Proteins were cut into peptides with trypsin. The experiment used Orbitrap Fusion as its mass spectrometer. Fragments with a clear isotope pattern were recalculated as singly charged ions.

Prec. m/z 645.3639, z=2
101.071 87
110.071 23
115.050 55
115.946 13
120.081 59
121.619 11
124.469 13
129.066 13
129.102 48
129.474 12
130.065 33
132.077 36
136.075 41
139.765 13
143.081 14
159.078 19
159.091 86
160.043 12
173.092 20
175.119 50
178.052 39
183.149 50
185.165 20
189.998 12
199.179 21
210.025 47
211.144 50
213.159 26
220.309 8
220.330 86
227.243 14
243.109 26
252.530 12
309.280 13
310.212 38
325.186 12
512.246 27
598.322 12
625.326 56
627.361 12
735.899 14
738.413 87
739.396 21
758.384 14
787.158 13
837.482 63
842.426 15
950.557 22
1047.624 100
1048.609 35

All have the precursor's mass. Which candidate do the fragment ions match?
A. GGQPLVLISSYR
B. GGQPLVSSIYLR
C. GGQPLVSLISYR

It is A, GGQPLVLISSYR. A count of matched b and y ions gives 9 for A, 7 for B and 7 for C.

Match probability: 99%
Annotated peaks: 175.119 -> y1 | 512.246 -> y4 | 625.326 -> y5 | 738.413 -> y6 | 837.482 -> y7 | 950.557 -> y8 | 1047.624 -> y9 | 115.050 -> b2 | 243.109 -> b3 | 310.212 -> int(PLV) | 101.071 -> imm(Q) | 136.075 -> imm(Y)